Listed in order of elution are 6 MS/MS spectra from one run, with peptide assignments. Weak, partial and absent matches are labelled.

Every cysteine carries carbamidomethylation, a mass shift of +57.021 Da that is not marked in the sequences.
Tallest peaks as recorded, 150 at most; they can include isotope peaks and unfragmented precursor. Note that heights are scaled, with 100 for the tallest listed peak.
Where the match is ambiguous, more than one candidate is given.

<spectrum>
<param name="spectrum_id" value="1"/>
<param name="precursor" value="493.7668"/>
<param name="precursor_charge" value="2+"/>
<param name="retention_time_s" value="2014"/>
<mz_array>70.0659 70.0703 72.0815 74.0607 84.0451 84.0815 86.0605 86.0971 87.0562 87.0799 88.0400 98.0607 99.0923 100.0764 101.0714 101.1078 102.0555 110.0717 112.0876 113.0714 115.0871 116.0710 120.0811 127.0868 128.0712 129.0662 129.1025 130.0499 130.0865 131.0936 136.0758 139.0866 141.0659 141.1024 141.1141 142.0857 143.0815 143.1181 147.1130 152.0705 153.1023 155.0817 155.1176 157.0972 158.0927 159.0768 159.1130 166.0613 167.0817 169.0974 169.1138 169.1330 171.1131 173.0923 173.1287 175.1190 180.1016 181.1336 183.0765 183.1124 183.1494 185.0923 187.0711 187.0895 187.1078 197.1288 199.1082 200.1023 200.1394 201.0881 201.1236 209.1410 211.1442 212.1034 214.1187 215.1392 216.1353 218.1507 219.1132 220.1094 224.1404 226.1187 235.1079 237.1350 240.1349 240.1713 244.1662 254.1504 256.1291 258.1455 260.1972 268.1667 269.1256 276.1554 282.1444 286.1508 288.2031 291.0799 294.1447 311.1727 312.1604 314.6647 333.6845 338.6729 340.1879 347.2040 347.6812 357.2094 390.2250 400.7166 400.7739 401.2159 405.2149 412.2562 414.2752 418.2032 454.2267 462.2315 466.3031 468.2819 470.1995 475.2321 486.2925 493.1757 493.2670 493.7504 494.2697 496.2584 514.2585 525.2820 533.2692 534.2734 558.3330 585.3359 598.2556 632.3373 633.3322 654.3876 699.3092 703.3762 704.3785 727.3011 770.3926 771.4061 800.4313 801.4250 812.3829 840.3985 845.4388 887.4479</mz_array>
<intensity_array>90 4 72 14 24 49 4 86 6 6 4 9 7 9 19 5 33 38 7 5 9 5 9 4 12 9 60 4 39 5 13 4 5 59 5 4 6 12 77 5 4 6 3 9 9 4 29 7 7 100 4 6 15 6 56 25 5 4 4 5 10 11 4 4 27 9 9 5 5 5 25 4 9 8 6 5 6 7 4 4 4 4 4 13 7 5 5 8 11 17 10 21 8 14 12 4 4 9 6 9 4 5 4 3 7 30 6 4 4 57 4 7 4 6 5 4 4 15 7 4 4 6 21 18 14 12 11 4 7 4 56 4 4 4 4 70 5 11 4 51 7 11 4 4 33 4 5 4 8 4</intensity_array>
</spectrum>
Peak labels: 175.1190 [y1 +R] | 347.2040 [y3 +AT] | 462.2315 [y4 +D] | 533.2692 [y5 +A] | 632.3373 [y6 +V] | 703.3762 [y7 +A] | 800.4313 [y8 +P] | 400.7166 [y8^2] | 187.1078 [b2 +VS] | 158.0927 [y1-NH3] | 169.0974 [b2-H2O] | 159.1130 [a2] | 256.1291 [internal SPA] | 268.1667 [internal PAV] | 70.0659 [imm(P)] | 72.0815 [imm(V)] | 74.0607 [imm(T)] | 88.0400 [imm(D)] | 112.0876 [imm(R-NH3)] | 401.2159 [y8^2 isotope] | 534.2734 [y5 isotope] | 704.3785 [y7 isotope]
Putative IDs:
  VSPAVADATR: 99%

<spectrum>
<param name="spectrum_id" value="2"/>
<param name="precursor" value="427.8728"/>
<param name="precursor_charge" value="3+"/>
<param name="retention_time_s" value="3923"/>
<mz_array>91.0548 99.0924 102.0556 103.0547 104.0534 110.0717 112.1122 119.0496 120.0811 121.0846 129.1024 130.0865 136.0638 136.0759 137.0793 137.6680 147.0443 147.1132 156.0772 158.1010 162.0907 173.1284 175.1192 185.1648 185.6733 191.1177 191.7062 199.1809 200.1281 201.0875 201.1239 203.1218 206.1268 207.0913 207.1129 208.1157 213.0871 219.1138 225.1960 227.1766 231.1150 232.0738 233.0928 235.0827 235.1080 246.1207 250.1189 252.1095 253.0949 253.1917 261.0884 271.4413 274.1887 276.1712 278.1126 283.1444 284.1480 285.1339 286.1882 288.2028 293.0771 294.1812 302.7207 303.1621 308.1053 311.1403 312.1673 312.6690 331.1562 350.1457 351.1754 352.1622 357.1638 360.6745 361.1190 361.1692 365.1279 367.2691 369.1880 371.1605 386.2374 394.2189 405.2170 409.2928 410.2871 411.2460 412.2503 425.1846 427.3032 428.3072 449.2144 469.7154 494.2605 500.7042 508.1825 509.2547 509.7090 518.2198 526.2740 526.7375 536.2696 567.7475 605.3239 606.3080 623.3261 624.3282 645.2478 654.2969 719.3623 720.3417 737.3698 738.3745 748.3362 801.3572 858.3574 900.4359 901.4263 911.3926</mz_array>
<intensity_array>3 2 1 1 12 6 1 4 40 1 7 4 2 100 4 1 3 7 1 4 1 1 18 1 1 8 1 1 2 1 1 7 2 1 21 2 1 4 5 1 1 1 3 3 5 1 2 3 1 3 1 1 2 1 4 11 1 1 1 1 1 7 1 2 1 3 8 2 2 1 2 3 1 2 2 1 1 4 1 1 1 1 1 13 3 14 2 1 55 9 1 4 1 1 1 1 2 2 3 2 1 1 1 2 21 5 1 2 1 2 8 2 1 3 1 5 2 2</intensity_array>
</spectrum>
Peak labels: 175.1192 [y1 +R] | 274.1887 [y2 +V] | 411.2460 [y3 +H] | 206.1268 [y3^2] | 526.2740 [y4 +D] | 623.3261 [y5 +P] | 312.1673 [y5^2] | 737.3698 [y6 +N] | 369.1880 [y6^2] | 900.4359 [y7 +Y] | 235.1080 [b2 +YA] | 394.2189 [y3-NH3] | 303.1621 [y5-H2O^2] | 719.3623 [y6-H2O] | 720.3417 [y6-NH3] | 360.6745 [y6-NH3^2] | 207.1129 [a2] | 191.1177 [internal AF-CO] | 213.0871 [internal PD] | 219.1138 [internal AF] | 250.1189 [internal YN-CO] | 253.0949 [internal DH] | 278.1126 [internal YN] | 283.1444 [internal FY-CO] | 311.1403 [internal FY] | 350.1457 [internal PDH] | 352.1622 [internal DHV] | 425.1846 [internal FYN] | 449.2144 [internal PDHV] | 110.0717 [imm(H)] | 120.0811 [imm(F)] | 136.0759 [imm(Y)] | 121.0846 [imm(F) isotope] | 137.0793 [imm(Y) isotope] | 208.1157 [a2 isotope] | 284.1480 [internal FY-CO isotope] | 312.6690 [y5^2 isotope] | 412.2503 [y3 isotope] | 624.3282 [y5 isotope] | 738.3745 [y6 isotope]
Putative IDs:
  YAFYNPDHVR: 99%

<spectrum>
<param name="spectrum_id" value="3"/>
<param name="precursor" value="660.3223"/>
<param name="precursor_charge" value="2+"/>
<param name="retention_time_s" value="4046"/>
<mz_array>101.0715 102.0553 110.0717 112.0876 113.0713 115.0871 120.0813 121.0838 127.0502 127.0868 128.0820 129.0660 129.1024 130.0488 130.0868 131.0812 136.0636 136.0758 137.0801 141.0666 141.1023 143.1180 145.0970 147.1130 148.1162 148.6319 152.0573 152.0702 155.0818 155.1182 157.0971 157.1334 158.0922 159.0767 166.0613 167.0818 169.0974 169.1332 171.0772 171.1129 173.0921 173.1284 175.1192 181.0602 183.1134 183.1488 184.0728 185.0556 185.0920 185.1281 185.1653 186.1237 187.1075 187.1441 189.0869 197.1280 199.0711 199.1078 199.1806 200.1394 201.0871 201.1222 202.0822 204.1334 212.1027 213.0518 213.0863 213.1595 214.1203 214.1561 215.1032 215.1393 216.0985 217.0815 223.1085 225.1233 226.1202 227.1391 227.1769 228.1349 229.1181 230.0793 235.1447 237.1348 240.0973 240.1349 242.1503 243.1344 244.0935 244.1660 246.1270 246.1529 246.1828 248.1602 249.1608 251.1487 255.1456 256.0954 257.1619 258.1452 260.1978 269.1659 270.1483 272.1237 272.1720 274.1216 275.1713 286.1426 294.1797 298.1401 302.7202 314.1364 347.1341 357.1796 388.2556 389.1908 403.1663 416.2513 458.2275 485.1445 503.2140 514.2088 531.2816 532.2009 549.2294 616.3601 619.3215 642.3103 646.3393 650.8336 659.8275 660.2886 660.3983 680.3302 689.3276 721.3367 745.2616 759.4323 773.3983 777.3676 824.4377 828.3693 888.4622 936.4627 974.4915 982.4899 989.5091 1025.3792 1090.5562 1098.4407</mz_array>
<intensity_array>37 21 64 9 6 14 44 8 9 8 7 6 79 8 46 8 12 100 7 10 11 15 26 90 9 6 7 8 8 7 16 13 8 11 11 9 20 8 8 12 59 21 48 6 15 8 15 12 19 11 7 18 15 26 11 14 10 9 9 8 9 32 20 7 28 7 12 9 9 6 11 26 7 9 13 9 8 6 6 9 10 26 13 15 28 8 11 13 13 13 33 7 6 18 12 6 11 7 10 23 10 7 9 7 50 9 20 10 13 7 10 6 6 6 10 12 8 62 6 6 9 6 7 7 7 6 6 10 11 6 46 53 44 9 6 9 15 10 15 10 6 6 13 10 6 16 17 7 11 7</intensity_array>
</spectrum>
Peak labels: 147.1130 [y1 +K] | 275.1713 [y2 +Q] | 388.2556 [y3 +L] | 646.3393 [y5 +EE] | 759.4323 [y6 +L] | 888.4622 [y7 +E] | 989.5091 [y8 +T] | 1090.5562 [y9 +T] | 230.0793 [b2 +ND] | 129.1024 [y1-H2O] | 130.0868 [y1-NH3] | 257.1619 [y2-H2O] | 258.1452 [y2-NH3] | 213.0518 [b2-NH3] | 202.0822 [a2] | 101.0715 [imm(Q)] | 102.0553 [imm(E)] | 148.1162 [y1 isotope]
Putative IDs:
  NDTTELEELQK: 99%

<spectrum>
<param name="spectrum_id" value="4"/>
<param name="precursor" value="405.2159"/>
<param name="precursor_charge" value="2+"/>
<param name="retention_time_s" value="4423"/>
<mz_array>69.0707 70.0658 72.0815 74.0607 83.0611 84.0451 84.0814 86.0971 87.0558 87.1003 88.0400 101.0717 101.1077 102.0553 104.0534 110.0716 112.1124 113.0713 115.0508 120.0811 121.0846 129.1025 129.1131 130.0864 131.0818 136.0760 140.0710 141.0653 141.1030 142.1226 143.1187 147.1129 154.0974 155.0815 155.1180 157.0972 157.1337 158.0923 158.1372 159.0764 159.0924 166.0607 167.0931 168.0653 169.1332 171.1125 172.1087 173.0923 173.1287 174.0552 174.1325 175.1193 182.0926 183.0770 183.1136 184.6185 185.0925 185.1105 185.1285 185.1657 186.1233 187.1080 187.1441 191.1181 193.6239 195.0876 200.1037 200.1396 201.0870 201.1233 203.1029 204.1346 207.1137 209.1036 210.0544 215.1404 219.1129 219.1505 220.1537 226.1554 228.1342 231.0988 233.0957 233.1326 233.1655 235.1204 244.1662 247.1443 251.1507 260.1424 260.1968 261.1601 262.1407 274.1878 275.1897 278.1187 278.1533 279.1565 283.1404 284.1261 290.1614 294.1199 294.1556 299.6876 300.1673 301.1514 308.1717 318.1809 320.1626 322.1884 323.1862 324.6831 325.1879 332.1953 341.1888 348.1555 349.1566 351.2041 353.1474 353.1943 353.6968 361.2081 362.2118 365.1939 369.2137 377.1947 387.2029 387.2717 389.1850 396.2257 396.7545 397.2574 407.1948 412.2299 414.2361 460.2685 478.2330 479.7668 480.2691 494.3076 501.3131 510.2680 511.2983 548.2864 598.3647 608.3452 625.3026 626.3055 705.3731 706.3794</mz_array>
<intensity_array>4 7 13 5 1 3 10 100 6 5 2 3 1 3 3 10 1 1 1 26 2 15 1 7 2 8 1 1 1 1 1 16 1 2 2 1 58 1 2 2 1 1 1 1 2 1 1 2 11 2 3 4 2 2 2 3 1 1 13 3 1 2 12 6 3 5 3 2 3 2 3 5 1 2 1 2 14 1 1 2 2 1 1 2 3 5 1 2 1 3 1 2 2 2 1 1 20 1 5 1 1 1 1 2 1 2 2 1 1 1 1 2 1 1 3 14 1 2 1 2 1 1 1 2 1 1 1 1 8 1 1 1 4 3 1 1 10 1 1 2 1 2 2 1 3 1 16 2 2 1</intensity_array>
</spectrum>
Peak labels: 147.1129 [y1 +K] | 278.1533 [y2 +M] | 407.1948 [y3 +E] | 478.2330 [y4 +A] | 625.3026 [y5 +F] | 185.1285 [b2 +AL] | 332.1953 [b3 +F] | 129.1025 [y1-H2O] | 130.0864 [y1-NH3] | 260.1424 [y2-H2O] | 389.1850 [y3-H2O] | 157.1337 [a2] | 173.0923 [internal AE-CO] | 183.0770 [internal AE-H2O] | 191.1181 [internal FA-CO] | 201.0870 [internal AE] | 219.1129 [internal FA] | 233.1655 [internal LF-CO] | 261.1601 [internal LF] | 348.1555 [internal FAE] | 84.0451 [imm(E-H2O)] | 84.0814 [imm(K-NH3)] | 86.0971 [imm(L/I)] | 101.1077 [imm(K)] | 102.0553 [imm(E)] | 104.0534 [imm(M)] | 120.0811 [imm(F)] | 87.1003 [imm(L/I) isotope] | 121.0846 [imm(F) isotope] | 158.1372 [a2 isotope] | 279.1565 [y2 isotope] | 349.1566 [internal FAE isotope] | 626.3055 [y5 isotope]
Putative IDs:
  ALFAEMK: 99%

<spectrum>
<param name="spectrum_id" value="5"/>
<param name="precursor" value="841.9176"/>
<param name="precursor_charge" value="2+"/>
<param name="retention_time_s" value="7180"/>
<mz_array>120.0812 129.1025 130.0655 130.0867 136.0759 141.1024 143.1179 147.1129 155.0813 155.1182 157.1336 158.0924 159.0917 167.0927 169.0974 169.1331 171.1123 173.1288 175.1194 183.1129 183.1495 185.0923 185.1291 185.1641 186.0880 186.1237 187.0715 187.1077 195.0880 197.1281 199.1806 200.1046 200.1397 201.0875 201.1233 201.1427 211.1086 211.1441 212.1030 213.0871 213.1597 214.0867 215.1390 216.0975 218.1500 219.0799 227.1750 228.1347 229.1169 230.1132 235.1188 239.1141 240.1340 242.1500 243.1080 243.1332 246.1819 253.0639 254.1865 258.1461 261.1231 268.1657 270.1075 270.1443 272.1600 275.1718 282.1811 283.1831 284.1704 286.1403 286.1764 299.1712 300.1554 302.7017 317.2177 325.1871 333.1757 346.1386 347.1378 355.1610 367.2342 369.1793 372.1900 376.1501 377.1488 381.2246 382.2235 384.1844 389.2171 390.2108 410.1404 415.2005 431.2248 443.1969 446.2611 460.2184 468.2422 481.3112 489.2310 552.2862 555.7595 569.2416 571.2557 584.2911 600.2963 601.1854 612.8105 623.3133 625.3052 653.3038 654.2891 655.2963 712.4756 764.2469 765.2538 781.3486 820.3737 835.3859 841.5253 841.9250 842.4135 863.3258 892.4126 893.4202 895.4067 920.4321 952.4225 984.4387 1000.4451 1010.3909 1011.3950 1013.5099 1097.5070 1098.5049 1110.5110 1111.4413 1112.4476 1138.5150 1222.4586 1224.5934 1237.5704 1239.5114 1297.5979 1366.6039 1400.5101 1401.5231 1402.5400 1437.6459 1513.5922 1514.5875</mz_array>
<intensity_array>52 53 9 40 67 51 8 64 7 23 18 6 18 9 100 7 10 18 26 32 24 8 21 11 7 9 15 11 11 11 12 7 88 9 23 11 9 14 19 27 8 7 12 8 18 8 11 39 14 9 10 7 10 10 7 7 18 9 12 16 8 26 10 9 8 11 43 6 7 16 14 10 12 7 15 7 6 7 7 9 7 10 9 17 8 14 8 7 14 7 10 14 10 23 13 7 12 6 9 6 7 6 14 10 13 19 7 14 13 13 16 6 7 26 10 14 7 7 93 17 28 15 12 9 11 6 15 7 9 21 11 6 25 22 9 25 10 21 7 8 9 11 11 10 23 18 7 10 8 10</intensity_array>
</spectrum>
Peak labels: 147.1129 [y1 +K] | 246.1819 [y2 +V] | 317.2177 [y3 +A] | 446.2611 [y4 +E] | 584.2911 [y10^2] | 1224.5934 [y11 +G] | 612.8105 [y11^2] | 346.1386 [b3 +(pyro)-QSF] | 653.3038 [b6 +IGH] | 781.3486 [b7 +Q] | 895.4067 [b8 +N] | 952.4225 [b9 +G] | 1138.5150 [b10 +W] | 1237.5704 [b11 +V] | 1366.6039 [b12 +E] | 1437.6459 [b13 +A] | 129.1025 [y1-H2O] | 130.0867 [y1-NH3] | 1013.5099 [y9-NH3] | 625.3052 [a6] | 1110.5110 [a10] | 120.0812 [imm(F)] | 159.0917 [imm(W)]
Putative IDs:
  (pyro)-QSFIGHQNGWVEAVK: 99%

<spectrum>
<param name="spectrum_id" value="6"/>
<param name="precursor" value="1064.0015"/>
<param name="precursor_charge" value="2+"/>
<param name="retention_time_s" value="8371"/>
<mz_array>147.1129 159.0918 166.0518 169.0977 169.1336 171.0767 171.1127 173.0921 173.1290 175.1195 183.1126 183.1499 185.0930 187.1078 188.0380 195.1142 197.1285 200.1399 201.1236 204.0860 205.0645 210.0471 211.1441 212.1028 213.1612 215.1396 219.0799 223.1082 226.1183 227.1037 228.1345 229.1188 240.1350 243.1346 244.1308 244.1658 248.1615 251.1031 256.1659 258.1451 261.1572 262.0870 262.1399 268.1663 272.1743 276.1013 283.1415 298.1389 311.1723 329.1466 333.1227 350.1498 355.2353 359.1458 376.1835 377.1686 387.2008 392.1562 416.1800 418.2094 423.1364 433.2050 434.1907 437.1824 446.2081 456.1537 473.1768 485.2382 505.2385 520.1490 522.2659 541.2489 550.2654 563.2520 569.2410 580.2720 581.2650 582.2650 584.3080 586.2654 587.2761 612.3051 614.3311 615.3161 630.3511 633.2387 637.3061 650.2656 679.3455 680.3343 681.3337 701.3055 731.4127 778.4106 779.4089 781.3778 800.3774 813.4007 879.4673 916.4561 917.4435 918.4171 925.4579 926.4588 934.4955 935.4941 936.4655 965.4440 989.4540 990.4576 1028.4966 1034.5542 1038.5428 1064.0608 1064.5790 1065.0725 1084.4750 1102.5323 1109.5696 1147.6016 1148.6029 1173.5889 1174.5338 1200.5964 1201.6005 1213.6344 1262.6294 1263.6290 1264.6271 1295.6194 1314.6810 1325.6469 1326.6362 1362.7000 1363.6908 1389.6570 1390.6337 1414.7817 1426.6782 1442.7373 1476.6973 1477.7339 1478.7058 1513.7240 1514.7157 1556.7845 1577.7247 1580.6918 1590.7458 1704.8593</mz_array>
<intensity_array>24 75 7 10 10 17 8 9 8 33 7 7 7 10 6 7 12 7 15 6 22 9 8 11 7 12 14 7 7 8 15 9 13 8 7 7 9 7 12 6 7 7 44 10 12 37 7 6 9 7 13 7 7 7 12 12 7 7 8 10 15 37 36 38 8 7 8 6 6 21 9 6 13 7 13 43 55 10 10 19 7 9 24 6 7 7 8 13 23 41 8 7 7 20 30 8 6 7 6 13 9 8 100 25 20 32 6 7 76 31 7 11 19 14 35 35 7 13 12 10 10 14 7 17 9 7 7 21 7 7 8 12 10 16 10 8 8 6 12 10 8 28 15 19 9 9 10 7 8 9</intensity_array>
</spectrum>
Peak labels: 175.1195 [y1 +R] | 418.2094 [y3 +NE] | 614.3311 [y5 +PV] | 989.4540 [y8 +PMM(ox)] | 1102.5323 [y9 +I] | 1173.5889 [y10 +A] | 1389.6570 [y12 +SE] | 1577.7247 [y14 +ST] | 251.1031 [b2 +SY] | 437.1824 [b3 +W] | 550.2654 [b4 +L] | 637.3061 [b5 +S] | 925.4579 [y8-CH4SO] | 1038.5428 [y9-CH4SO] | 223.1082 [a2] | 159.0918 [imm(W)] | 926.4588 [y8-CH4SO isotope] | 990.4576 [y8 isotope]
Putative IDs:
  SYWLSTSEAIPMM(ox)PVNER: 55%
  SYWLSTSEAIPM(ox)MPVNER: 40%
The peaks do not settle the modification site.

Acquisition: The study's record names Caenorhabditis elegans and Homo sapiens. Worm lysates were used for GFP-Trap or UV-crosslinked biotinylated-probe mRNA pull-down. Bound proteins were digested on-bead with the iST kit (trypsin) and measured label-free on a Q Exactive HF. Digestion was done with trypsin. Instrument = Q Exactive HF; fragmentation = HCD.